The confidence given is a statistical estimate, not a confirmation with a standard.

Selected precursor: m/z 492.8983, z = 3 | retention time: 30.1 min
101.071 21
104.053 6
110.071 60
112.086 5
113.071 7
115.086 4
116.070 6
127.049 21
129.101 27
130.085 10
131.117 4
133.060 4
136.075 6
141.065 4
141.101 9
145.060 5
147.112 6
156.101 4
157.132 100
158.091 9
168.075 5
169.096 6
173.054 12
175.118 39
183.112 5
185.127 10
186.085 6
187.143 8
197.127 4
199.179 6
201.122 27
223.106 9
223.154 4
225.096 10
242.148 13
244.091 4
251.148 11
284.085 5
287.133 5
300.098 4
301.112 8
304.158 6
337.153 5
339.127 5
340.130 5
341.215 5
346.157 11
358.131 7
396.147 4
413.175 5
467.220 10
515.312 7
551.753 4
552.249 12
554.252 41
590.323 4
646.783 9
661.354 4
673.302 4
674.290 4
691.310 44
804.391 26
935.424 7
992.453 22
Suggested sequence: AIGDQGMLHSYER
Confidence: 99%
Mods: none; Molecular formula: C62H97N19O21S; Explained intensity: 70%; Bonds covered: 10 of 12; Protein match: tRNA (adenine(58)-N(1))-methyltransferase TrmI (SCO1651, Q9RJ57); Position in protein: 127-139; Measured neutral mass: 1475.673 Da; Order not fixed by the main ion series: A1-I2, D4-Q5
Annotation: 157.13 is a2 | 110.07 is imm. H | 691.31 is y5 | 554.25 is y4 | 175.12 is y1 | 804.39 is y6 | 992.45 is y8 | 101.07 is imm. Q | 242.15 is b3 | 552.25 is y9-NH3²⁺ | 173.05 is internal-GD | 251.15 is internal-LH | 346.16 is y5²⁺ | 185.13 is b2 | 225.10 is internal-HS | 467.22 is y3 | 158.09 is y1-NH3 | 646.78 is y11²⁺ | 301.11 is internal-GDQ | 935.42 is y7 | 358.13 is internal-GDQG | 136.08 is imm. Y | 104.05 is imm. M | 186.09 is internal-QG | 304.16 is y2 | 337.15 is y5-H2O²⁺ | 112.09 is imm. R-NH3 | 287.13 is y2-NH3 | 145.06 is internal-GD-CO | 244.09 is internal-DQ | 551.75 is y9-H2O²⁺ | 223.15 is internal-LH-CO | 674.29 is y5-NH3

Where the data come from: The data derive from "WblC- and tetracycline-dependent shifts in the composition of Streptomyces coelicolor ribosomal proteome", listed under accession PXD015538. The analysed material came from Streptomyces coelicolor A3(2). Experimental condition: strain: A3(2); material: 70S ribosome fraction; genotype: wild type; treatment: untreated. Peptides were generated by digestion with trypsin. Note that the data were acquired on Q Exactive with HCD fragmentation.